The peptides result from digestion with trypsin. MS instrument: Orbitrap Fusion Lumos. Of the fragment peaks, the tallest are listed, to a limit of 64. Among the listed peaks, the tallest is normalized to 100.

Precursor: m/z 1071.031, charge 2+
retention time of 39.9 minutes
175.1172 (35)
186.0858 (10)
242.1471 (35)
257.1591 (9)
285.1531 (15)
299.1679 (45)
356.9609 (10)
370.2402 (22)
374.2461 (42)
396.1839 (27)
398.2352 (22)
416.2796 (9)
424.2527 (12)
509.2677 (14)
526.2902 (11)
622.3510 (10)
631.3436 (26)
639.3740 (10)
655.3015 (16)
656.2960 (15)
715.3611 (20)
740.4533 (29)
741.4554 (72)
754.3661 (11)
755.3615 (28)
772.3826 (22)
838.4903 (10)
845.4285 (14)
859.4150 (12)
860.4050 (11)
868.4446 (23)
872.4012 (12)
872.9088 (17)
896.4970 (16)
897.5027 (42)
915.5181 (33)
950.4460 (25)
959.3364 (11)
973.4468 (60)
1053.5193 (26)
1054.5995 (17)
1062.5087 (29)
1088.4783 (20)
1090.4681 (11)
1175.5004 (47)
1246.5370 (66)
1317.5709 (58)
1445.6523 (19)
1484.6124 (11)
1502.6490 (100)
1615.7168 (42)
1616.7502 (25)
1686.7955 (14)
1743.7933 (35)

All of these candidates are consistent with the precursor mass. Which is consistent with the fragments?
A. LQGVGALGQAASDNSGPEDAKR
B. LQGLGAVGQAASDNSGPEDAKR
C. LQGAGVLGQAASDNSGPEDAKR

A: LQGVGALGQAASDNSGPEDAKR. Matching b and y ions: 16 for A, 11 for B and 12 for C.

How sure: 99%
Ion assignments:
- 175.1172: y1
- 374.2461: y3
- 715.3611: y6
- 772.3826: y7
- 859.4150: y8
- 973.4468: y9
- 1088.4783: y10
- 1175.5004: y11
- 1246.5370: y12
- 1317.5709: y13
- 1445.6523: y14
- 1502.6490: y15
- 1686.7955: y17
- 1743.7933: y18
- 872.4012: y18^2
- 950.4460: y20^2
- 242.1471: b2
- 299.1679: b3
- 398.2352: b4
- 526.2902: b6
- 639.3740: b7
- 754.3661: y7-H2O
- 755.3615: y7-NH3
- 509.2677: b6-NH3
- 622.3510: b7-NH3
- 370.2402: a4
- 1062.5087: parent-NH3^2
- 285.1531: int QGV
- 872.9088: y18^2+i